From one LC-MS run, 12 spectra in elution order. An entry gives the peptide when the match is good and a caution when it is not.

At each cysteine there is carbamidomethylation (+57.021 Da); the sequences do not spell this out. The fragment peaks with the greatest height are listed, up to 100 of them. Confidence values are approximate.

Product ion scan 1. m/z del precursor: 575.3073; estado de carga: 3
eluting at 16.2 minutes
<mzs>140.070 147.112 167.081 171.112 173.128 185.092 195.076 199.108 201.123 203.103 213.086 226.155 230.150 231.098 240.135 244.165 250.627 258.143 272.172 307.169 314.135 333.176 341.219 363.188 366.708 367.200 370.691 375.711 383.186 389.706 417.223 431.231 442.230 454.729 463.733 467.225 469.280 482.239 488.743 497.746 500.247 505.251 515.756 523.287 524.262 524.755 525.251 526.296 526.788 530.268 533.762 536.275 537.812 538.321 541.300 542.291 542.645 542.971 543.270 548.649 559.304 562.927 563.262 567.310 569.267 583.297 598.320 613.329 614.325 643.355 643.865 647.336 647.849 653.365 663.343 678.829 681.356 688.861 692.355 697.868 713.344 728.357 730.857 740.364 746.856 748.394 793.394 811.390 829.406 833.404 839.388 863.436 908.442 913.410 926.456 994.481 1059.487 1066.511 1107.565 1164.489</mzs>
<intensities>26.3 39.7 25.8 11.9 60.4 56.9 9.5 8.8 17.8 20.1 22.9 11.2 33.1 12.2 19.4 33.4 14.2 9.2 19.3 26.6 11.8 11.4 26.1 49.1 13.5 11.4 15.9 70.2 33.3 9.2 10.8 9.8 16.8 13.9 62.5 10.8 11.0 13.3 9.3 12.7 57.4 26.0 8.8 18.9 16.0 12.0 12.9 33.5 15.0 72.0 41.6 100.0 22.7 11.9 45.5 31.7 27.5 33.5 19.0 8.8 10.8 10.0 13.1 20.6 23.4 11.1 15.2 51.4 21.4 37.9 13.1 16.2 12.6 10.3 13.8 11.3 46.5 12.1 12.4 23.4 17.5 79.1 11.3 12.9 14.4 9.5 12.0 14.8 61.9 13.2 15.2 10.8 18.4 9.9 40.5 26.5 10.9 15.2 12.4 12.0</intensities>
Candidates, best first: none found

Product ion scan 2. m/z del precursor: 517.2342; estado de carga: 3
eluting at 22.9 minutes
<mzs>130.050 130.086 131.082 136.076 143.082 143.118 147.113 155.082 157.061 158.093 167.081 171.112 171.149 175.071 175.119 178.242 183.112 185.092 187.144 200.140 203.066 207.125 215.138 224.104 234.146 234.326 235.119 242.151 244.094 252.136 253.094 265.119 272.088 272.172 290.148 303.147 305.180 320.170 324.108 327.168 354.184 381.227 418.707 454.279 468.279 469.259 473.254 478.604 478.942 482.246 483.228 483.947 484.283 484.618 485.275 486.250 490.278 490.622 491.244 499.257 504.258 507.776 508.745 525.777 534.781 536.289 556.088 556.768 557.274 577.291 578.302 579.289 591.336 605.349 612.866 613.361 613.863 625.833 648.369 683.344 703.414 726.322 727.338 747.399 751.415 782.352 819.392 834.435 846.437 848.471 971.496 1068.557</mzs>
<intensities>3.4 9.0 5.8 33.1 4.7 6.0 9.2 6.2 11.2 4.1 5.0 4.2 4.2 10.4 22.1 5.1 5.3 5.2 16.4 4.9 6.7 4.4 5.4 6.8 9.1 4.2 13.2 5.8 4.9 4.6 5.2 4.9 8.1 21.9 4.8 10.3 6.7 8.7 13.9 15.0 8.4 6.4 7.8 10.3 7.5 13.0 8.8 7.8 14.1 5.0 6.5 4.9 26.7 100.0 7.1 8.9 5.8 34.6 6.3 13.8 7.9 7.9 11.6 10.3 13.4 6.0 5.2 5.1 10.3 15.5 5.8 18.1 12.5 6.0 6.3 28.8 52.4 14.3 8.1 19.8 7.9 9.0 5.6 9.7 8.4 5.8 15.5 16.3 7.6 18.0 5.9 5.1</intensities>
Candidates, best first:
1. SNS[+79.9663]LPHSAVSNAASK [60%]
2. S[+79.9663]NSLPHSAVSNAASK [10%]
3. another sequence or form [30%]
Assignments (first sequence):
| m/z | ion |
|---|---|
| 130.086 | y1-NH3+ |
| 147.113 | y1+ |
| 234.146 | y2+ |
| 305.180 | y3+ |
| 486.250 | y10++ |
| 525.777 | y11-H2O++ |
| 534.781 | y11++ |
| 577.291 | y6+ |
| 625.833 | y13-H3PO4++ |
| 747.399 | y8+ |
| 834.435 | y9+ |
| 971.496 | y10+ |
| 1068.557 | y11+ |

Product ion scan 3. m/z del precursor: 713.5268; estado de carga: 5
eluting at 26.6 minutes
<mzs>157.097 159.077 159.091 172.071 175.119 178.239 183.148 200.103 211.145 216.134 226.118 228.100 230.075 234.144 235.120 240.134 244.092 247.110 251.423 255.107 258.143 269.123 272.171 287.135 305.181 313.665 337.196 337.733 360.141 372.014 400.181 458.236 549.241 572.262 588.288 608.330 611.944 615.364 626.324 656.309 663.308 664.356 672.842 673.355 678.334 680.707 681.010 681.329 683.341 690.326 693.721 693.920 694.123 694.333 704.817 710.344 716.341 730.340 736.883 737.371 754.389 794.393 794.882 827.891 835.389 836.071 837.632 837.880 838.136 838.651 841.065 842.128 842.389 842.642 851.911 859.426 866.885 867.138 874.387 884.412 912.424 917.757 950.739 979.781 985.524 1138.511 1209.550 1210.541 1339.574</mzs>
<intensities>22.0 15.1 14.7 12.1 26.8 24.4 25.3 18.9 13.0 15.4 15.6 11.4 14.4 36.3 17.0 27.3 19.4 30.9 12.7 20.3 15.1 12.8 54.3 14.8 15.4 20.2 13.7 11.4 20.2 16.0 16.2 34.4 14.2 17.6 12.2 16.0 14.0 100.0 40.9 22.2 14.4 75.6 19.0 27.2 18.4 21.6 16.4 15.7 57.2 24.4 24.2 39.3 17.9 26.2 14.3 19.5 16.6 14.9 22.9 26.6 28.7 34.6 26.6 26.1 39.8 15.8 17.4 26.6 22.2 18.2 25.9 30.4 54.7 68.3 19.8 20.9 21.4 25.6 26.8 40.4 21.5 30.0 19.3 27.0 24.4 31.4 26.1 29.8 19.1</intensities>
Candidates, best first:
1. VGNEKWT[+79.9663]EGGGHSREGVDDQESLRPSNQQASK selected as M+1 [50%]
2. VGNEKWTEGGGHS[+79.9663]REGVDDQESLRPSNQQASK selected as M+1 [35%]
Assignments (first sequence):
| m/z | ion |
|---|---|
| 157.097 | b2+ |
| 159.091 | imm. W |
| 216.134 | y2-H2O+ |
| 234.144 | y2+ |
| 305.181 | y3+ |
| 400.181 | b4+ |
| 608.330 | y11++ |
| 663.308 | y18+++ |
| 672.842 | y12++ |
| 693.721 | prec-H3PO4^5 |
| 693.920 | prec-H3PO4^5 13C |
| 694.123 | prec-H3PO4^5 13C2 |
| 736.883 | y13++ |
| 794.393 | y14++ |
| 842.389 | y8-NH3+ |
| 851.911 | y15++ |
| 859.426 | y8+ |

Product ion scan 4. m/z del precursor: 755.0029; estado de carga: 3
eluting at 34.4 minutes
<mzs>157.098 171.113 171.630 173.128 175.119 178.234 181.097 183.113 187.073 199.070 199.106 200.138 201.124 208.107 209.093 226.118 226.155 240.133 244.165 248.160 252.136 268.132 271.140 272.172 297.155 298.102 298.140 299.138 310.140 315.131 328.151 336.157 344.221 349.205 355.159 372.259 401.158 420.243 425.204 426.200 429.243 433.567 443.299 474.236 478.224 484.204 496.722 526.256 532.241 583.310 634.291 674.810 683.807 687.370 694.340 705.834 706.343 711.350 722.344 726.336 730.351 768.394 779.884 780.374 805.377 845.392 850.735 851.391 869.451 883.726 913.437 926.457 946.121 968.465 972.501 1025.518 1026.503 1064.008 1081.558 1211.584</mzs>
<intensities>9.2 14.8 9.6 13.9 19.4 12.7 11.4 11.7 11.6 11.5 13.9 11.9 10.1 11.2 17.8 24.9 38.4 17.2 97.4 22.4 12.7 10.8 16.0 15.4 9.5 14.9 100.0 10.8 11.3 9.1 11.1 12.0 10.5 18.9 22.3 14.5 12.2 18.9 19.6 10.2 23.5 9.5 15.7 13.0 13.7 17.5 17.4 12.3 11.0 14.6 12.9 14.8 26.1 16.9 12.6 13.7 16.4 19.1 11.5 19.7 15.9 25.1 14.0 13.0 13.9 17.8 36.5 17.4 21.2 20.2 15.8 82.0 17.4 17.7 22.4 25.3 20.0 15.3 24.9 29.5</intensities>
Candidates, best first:
1. YTM[+15.9949]S[+79.9663]RSLDGEVGTGQYATTK selected as M+2 [30%]
2. YTM[+15.9949]SRS[+79.9663]LDGEVGTGQYATTK selected as M+2 [30%]
3. YT[+79.9663]M[+15.9949]SRSLDGEVGTGQYATTK selected as M+2 [25%]
Assignments (first sequence):
| m/z | ion |
|---|---|
| 248.160 | y2+ |
| 349.205 | y3+ |
| 420.243 | y4+ |
| 583.310 | y5+ |
| 694.340 | y6-NH3+ |
| 711.350 | y14-H2O++ |
| 768.394 | y7+ |
| 869.451 | y8+ |
| 926.457 | y9+ |
| 1025.518 | y10+ |
| 1211.584 | y12+ |

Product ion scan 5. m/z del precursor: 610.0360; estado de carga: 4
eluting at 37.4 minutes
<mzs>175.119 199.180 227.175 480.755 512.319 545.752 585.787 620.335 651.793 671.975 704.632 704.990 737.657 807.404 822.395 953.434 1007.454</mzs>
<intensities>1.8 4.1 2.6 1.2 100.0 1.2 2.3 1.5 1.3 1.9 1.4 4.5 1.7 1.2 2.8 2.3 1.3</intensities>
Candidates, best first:
1. ILVSSSRPQS[+79.9663]PDHMSDASISSR [50%]
2. ILVS[+79.9663]SSRPQSPDHMSDASISSR [15%]
3. ILVSS[+79.9663]SRPQSPDHMSDASISSR [10%]
4. ILVSSS[+79.9663]RPQSPDHMSDASISSR [10%]
Assignments (first sequence):
| m/z | ion |
|---|---|
| 175.119 | y1+ |
| 199.180 | a2+ |
| 227.175 | b2+ |
| 545.752 | y10++ |
| 620.335 | y6+ |
| 651.793 | y12++ |
| 704.632 | y19+++ |
| 737.657 | y20+++ |
| 822.395 | y8+ |
| 953.434 | y9+ |
| 1007.454 | y19-H3PO4++ |

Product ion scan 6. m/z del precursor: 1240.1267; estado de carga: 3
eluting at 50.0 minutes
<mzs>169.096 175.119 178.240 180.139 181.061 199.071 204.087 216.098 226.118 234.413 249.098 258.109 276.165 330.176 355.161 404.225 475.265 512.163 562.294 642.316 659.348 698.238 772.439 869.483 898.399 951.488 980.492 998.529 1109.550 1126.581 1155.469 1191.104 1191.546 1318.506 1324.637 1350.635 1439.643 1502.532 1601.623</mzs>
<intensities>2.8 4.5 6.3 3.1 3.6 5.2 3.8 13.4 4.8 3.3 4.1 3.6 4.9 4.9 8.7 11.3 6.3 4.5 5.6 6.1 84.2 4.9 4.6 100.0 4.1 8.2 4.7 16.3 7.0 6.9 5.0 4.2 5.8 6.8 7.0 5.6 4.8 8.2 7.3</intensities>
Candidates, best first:
1. SQSELDDQHDYDS[+79.9663]VAS[+79.9663]DEDT[+79.9663]DQEPLPSAGATR [50%]
2. SQS[+79.9663]ELDDQHDYDSVAS[+79.9663]DEDT[+79.9663]DQEPLPSAGATR [10%]
3. SQS[+79.9663]ELDDQHDYDS[+79.9663]VASDEDT[+79.9663]DQEPLPSAGATR [5%]
4. another sequence or form [35%]
Assignments (first sequence):
| m/z | ion |
|---|---|
| 175.119 | y1+ |
| 199.071 | b2-NH3+ |
| 216.098 | b2+ |
| 258.109 | int QE |
| 276.165 | y2+ |
| 330.176 | y7++ |
| 355.161 | int QEP |
| 404.225 | y4+ |
| 475.265 | y5+ |
| 562.294 | y6+ |
| 642.316 | y7-NH3+ |
| 659.348 | y7+ |
| 772.439 | y8+ |
| 869.483 | y9+ |
| 998.529 | y10+ |
| 1109.550 | y11-NH3+ |
| 1126.581 | y11+ |
| 1155.469 | b10+ |
| 1318.506 | b11+ |
| 1324.637 | y13-H3PO4+ |
| 1601.623 | b14-H3PO4+ |

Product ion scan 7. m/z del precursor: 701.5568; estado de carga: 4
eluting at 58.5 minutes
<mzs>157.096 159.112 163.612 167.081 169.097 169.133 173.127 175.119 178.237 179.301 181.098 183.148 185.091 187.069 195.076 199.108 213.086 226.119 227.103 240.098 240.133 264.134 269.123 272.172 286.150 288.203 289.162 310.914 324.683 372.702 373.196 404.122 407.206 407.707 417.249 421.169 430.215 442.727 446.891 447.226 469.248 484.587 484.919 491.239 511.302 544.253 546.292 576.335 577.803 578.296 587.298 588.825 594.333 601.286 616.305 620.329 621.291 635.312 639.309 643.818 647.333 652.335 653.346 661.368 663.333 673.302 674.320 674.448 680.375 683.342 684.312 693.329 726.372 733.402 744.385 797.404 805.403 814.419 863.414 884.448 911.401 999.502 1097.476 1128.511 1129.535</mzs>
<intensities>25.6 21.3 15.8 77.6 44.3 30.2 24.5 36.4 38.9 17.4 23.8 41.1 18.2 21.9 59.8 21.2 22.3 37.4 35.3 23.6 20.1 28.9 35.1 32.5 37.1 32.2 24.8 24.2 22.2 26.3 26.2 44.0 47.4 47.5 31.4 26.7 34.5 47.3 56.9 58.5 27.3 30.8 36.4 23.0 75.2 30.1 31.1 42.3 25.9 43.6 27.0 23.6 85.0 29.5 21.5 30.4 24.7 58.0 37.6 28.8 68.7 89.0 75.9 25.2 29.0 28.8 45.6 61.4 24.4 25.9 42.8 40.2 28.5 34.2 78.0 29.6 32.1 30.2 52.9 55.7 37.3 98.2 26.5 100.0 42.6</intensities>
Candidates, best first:
1. ERPKT[+79.9663]PPSNLS[+79.9663]PIEDAS[+79.9663]PTEELR [80%]
2. ERPKTPPS[+79.9663]NLS[+79.9663]PIEDAS[+79.9663]PTEELR [10%]
Assignments (first sequence):
| m/z | ion |
|---|---|
| 175.119 | y1+ |
| 269.123 | b2-NH3+ |
| 286.150 | b2+ |
| 288.203 | y2+ |
| 372.702 | y6++ |
| 407.206 | y7-H3PO4++ |
| 407.707 | y7-H3PO4++ 13C |
| 417.249 | y3+ |
| 442.727 | y8-H3PO4++ |
| 511.302 | b4+ |
| 544.253 | b9++ |
| 546.292 | y4+ |
| 594.333 | b5-H3PO4+ |
| 635.312 | b11-H3PO4++ |
| 647.333 | y5+ |
| 726.372 | y6-H2O+ |
| 744.385 | y6+ |
| 884.448 | y8-H3PO4+ |
| 911.401 | y7+ |
| 1097.476 | y9+ |
| 1128.511 | y10-H3PO4+ |

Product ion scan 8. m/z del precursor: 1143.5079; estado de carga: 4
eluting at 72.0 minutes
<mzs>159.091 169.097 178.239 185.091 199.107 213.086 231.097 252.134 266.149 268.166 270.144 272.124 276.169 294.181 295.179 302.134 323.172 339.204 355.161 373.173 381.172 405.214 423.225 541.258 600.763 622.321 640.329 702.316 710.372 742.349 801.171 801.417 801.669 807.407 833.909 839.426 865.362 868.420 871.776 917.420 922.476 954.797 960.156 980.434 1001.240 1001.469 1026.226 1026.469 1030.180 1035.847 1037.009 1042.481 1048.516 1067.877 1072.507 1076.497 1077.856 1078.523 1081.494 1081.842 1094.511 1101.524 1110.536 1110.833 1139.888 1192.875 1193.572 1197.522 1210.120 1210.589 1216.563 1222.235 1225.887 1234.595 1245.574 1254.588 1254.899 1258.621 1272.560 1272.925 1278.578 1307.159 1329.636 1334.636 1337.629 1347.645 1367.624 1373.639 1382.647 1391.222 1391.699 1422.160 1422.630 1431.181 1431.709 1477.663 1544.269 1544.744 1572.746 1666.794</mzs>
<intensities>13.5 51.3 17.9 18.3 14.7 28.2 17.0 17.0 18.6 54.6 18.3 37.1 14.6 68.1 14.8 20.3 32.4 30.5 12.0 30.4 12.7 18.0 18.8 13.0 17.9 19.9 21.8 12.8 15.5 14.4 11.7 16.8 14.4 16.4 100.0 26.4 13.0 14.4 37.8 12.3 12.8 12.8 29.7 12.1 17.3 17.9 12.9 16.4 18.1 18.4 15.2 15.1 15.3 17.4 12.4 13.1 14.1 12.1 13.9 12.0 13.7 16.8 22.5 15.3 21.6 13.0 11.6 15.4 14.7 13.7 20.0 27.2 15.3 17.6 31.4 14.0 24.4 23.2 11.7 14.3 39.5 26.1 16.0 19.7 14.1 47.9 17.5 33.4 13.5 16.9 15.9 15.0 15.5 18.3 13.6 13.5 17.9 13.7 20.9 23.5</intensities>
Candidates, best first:
1. AAETPAVASCWSGPQVS[+79.9663]PEHKELSHS[+79.9663]PPRENSFESSLEFK selected as M+1 [60%]
2. AAETPAVASCWS[+79.9663]GPQVSPEHKELSHS[+79.9663]PPRENSFESSLEFK selected as M+1 [15%]
3. AAETPAVAS[+79.9663]CWSGPQVSPEHKELSHS[+79.9663]PPRENSFESSLEFK selected as M+1 [10%]
4. another sequence or form [15%]
Assignments (first sequence):
| m/z | ion |
|---|---|
| 159.091 | imm. W |
| 252.134 | int TPA-H2O |
| 268.166 | int PAV |
| 270.144 | int TPA |
| 272.124 | b3+ |
| 276.169 | y2-H2O+ |
| 294.181 | y2+ |
| 302.134 | int AET |
| 339.204 | int PAVA |
| 355.161 | b4-H2O+ |
| 373.173 | b4+ |
| 405.214 | y3-H2O+ |
| 423.225 | y3+ |
| 541.258 | b6+ |
| 622.321 | b7-H2O+ |
| 640.329 | b7+ |
| 710.372 | y6+ |
| 833.909 | y14++ |
| 839.426 | y7+ |
| 868.420 | y15-H3PO4++ |
| 917.420 | y15++ |
| 1037.009 | y18-H3PO4++ |
| 1101.524 | y19-H3PO4++ |
| 1367.624 | y35+++ |
| 1666.794 | y14+ |

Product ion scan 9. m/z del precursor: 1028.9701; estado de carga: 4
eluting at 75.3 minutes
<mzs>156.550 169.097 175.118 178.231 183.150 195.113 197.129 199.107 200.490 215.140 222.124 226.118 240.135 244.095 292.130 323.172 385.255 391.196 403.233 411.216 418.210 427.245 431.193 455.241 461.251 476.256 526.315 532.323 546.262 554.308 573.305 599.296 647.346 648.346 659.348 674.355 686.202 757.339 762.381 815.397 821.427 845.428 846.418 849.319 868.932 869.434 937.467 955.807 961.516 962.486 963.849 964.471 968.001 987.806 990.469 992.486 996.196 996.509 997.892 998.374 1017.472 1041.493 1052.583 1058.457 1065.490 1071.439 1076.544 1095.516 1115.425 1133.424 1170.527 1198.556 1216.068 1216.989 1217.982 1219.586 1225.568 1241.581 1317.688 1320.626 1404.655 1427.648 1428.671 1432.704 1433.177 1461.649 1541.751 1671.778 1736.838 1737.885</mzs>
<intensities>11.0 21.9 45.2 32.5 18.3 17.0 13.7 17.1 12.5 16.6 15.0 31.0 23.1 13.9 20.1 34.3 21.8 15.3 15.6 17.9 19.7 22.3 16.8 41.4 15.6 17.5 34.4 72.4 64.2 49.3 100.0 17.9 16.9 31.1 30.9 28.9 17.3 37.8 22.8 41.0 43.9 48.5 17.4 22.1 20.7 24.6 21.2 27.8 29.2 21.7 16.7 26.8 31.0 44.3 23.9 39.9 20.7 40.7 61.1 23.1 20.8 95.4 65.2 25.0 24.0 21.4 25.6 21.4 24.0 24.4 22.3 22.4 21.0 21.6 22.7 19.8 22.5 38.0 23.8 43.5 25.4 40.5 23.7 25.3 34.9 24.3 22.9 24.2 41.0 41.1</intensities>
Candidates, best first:
1. TQHS[+79.9663]SLDQSSPPQSGVSASYNHPVLGMYDAKDDFPLR selected as M+1 [40%]
2. TQHSS[+79.9663]LDQSSPPQSGVSASYNHPVLGMYDAKDDFPLR selected as M+1 [30%]
3. T[+79.9663]QHSSLDQSSPPQSGVSASYNHPVLGMYDAKDDFPLR selected as M+1 [15%]
4. another sequence or form [15%]
Assignments (first sequence):
| m/z | ion |
|---|---|
| 175.118 | y1+ |
| 385.255 | y3+ |
| 532.323 | y4+ |
| 647.346 | y5+ |
| 648.346 | y5+ 13C |
| 762.381 | y6+ |
| 849.319 | b7+ |
| 868.932 | y15++ |
| 869.434 | y15++ 13C |
| 937.467 | y16++ |
| 961.516 | y8+ |
| 987.806 | y27+++ |
| 1076.544 | y9+ |
| 1133.424 | b10-H2O+ |
| 1198.556 | y21++ |
| 1427.648 | y12+ |
| 1432.704 | y26++ |
| 1736.838 | y15+ |

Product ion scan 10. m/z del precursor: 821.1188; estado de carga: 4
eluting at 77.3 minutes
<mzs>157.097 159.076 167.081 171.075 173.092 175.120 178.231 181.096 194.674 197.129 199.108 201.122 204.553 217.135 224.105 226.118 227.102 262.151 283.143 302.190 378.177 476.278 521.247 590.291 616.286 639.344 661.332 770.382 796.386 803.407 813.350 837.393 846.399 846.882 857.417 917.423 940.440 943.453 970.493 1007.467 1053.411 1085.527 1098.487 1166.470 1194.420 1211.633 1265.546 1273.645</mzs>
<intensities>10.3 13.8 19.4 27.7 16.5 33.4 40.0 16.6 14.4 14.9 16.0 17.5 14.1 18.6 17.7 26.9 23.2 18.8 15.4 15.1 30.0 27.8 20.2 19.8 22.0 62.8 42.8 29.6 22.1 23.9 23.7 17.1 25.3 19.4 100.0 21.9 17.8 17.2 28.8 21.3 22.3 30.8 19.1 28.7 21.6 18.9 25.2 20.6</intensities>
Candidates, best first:
1. GSSEAS[+79.9663]PSRDASPGGPGGPGFASTDISMYTLSR selected as M+2 [45%]
2. GSSEASPSRDAS[+79.9663]PGGPGGPGFASTDISMYTLSR selected as M+2 [15%]
3. GS[+79.9663]SEASPSRDASPGGPGGPGFASTDISMYTLSR selected as M+2 [10%]
4. GSS[+79.9663]EASPSRDASPGGPGGPGFASTDISMYTLSR selected as M+2 [10%]
5. another sequence or form [20%]
Assignments (first sequence):
| m/z | ion |
|---|---|
| 175.120 | y1+ |
| 262.151 | y2+ |
| 476.278 | y4+ |
| 639.344 | y5+ |
| 770.382 | y6+ |
| 857.417 | y7+ |
| 970.493 | y8+ |
| 1085.527 | y9+ |
| 1194.420 | b12-H2O+ |

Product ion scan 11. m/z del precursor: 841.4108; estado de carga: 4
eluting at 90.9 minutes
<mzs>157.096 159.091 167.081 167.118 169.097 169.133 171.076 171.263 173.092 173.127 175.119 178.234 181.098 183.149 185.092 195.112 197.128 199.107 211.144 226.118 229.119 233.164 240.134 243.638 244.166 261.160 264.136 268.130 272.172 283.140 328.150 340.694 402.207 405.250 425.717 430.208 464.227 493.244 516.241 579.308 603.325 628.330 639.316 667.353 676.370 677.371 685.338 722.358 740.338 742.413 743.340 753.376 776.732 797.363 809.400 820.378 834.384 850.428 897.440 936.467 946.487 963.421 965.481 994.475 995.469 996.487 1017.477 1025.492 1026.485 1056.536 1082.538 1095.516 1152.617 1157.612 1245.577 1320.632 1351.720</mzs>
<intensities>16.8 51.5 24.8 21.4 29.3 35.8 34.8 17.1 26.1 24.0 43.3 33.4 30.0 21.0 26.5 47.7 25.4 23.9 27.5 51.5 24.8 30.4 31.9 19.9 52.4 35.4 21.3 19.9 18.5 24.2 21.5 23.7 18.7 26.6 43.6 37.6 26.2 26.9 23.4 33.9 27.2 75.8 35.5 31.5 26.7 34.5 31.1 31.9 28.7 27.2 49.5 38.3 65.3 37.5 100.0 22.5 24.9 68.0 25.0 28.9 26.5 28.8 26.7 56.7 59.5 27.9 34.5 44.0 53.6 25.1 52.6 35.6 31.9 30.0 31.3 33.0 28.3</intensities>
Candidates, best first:
1. GSS[+79.9663]IHSGPEELPTPPEPAFPPPPLPPWASHR selected as M+1 [35%]
2. GS[+79.9663]SIHSGPEELPTPPEPAFPPPPLPPWASHR selected as M+1 [25%]
3. GSSIHS[+79.9663]GPEELPTPPEPAFPPPPLPPWASHR selected as M+1 [25%]
4. another sequence or form [15%]
Assignments (first sequence):
| m/z | ion |
|---|---|
| 159.091 | imm. W |
| 175.119 | y1+ |
| 425.717 | y7++ |
| 464.227 | b5-H3PO4+ |
| 579.308 | y10++ |
| 667.353 | y12-H2O++ |
| 676.370 | y12++ |
| 753.376 | y6+ |
| 850.428 | y7+ |
| 946.487 | y8-NH3+ |
| 963.421 | b10-H3PO4+ |
| 1157.612 | y10+ |
| 1351.720 | y12+ |

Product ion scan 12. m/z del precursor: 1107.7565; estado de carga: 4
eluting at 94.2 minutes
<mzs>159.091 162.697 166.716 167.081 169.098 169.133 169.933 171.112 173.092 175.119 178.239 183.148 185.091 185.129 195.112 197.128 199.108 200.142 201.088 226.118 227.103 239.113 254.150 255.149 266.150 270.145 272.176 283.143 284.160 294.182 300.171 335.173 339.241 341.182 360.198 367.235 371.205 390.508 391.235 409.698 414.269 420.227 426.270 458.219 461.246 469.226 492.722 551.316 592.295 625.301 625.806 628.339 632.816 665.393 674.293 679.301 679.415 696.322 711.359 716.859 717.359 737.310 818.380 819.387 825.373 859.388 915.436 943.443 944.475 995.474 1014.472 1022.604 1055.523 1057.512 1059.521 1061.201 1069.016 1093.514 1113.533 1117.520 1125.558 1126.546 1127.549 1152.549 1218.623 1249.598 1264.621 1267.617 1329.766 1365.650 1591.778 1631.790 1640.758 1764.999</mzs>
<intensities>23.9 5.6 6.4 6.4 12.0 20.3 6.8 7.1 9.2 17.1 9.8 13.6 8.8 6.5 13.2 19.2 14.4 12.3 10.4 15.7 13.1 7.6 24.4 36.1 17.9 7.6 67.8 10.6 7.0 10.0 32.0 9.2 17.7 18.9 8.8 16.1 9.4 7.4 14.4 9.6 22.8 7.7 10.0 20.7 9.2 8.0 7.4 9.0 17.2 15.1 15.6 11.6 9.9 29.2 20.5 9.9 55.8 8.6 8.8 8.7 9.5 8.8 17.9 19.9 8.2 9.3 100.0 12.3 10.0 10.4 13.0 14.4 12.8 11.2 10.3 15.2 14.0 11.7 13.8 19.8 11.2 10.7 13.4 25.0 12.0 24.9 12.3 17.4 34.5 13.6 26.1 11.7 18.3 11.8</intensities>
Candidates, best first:
1. WLAES[+79.9663]PVGLPPEEEDKLTRSPFEIIS[+79.9663]PPAS[+79.9663]PPEMTGQR [35%]
2. WLAES[+79.9663]PVGLPPEEEDKLTRS[+79.9663]PFEIISPPAS[+79.9663]PPEMTGQR [30%]
3. WLAESPVGLPPEEEDKLTRS[+79.9663]PFEIIS[+79.9663]PPAS[+79.9663]PPEMTGQR [15%]
4. another sequence or form [20%]
Assignments (first sequence):
| m/z | ion |
|---|---|
| 159.091 | imm. W |
| 175.119 | y1+ |
| 254.150 | int PVG |
| 266.150 | int PPA |
| 272.176 | a2+ |
| 300.171 | b2+ |
| 360.198 | y3+ |
| 367.235 | int PVGL |
| 371.205 | b3+ |
| 409.698 | y7++ |
| 458.219 | y8++ |
| 461.246 | y4+ |
| 592.295 | y5+ |
| 625.301 | y12-H3PO4++ |
| 625.806 | y12-H3PO4++ 13C |
| 674.293 | y12++ |
| 818.380 | y7+ |
| 915.436 | y8+ |
| 1152.549 | y11-H3PO4+ |
| 1249.598 | y12-H3PO4+ |
| 1640.758 | y28-H2O++ |

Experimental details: The sample analysed here came from Mus musculus. Conditions of this sample: strain: C57; material: sensorimotor cortex homogenate; treatment: alpha-synuclein preformed fibrils; time: 3 months post-injection; extract: phosphopeptide enrichment (PolyMAC). Digested with trypsin. The mass spectrometer used was Orbitrap Fusion Lumos, with HCD as the fragmentation method.